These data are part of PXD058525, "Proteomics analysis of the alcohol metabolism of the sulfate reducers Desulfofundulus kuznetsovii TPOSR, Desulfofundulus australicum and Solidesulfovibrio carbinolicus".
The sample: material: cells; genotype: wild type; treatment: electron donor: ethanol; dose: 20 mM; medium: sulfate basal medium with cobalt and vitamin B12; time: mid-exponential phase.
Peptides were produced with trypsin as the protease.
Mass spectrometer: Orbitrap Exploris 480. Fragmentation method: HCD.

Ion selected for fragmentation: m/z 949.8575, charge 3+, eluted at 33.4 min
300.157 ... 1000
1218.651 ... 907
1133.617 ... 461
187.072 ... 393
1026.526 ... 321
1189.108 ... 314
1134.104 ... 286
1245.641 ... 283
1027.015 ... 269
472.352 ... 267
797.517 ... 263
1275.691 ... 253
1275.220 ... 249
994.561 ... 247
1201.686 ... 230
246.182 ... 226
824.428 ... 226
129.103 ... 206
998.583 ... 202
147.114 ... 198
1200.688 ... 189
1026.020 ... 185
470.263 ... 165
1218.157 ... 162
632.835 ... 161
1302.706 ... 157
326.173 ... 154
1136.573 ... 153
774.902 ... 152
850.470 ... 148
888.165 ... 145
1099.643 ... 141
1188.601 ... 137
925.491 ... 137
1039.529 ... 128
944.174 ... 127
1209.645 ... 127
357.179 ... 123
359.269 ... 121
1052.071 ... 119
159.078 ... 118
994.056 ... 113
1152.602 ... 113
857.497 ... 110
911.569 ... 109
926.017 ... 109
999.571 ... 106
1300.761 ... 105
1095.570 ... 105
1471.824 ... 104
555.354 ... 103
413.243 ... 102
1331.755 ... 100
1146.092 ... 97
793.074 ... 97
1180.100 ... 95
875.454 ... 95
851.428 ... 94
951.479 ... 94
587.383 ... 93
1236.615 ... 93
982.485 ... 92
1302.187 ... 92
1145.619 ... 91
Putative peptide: GELIGIYDHHKLGDVTTSNPLDILVK, 0.99
Modifications: none
Molecular formula: C128H207N33O40
Share of listed intensity explained: 58%
From protein: inorganic diphosphatase (C3Y92_11915, A0A4P6HRG7)
Measured neutral mass: 2846.551 Da
Peak assignments: 147.114 = y1+ | 246.182 = y2+ | 359.269 = y3+ | 472.352 = y4+ | 587.383 = y5+ | 797.517 = y7+ | 911.569 = y8+ | 998.583 = y9+ | 1099.643 = y10+ | 1200.688 = y11+ | 1471.824 = y14+ | 994.056 = y18++ | 1218.157 = y22++ | 187.072 = b2+ | 300.157 = b3+ | 413.243 = b4+ | 470.263 = b5+ | 774.902 = b14++ | 824.428 = b15++ | 925.491 = b17++ | 1026.020 = b19++ | 1188.601 = b22++ | 129.103 = y1-H2O+ | 1209.645 = y22-NH3++ | 1245.641 = b11-H2O+ | 1180.100 = b22-NH3++ | 1236.615 = b23-NH3++ | 159.078 = a2+ | 944.174 = precursor-NH3+++ | 326.173 = internal PLD | 994.561 = y18++ isotope | 1026.526 = b19++ isotope | 1189.108 = b22++ isotope | 1201.686 = y11+ isotope